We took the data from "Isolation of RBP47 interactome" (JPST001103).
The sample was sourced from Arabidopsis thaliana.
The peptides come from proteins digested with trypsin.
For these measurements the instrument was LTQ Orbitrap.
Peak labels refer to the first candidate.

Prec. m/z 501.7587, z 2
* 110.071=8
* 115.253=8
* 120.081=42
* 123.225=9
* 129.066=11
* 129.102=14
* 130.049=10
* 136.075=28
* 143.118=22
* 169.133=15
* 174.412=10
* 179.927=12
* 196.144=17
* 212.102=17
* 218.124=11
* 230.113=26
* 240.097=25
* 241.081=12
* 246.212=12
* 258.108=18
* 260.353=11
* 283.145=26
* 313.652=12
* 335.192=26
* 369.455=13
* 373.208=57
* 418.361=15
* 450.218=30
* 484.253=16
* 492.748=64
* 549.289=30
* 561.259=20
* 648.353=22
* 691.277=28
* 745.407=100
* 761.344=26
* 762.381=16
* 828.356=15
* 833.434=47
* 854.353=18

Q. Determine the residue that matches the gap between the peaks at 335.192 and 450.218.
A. Difference 115.026, in line with aspartate (D) (residue mass 115.027).

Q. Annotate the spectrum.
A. 335.19 is y3, 450.22 is y4, 549.29 is y5, 648.35 is y6, 745.41 is y7, 373.21 is y7++, 258.11 is b2, 129.10 is y1-H2O, 240.10 is b2-H2O, 241.08 is b2-NH3, 230.11 is a2, 492.75 is precursor-H2O++

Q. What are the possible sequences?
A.
- QEPVVDSTK (prob. 99%)

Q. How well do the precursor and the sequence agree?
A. Theory gives m/z 501.7587; the error is then -0.1 ppm.

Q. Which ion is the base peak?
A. At m/z 745.407 the ion is y7, which denotes the last 7 residues (PVVDSTK), charge 1+.

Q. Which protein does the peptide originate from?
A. (thale cress) hypothetical protein (AT9943_LOCUS19392, A0A7G2FBI3), residues 246 to 254; it is shared, with other genes numbering 4.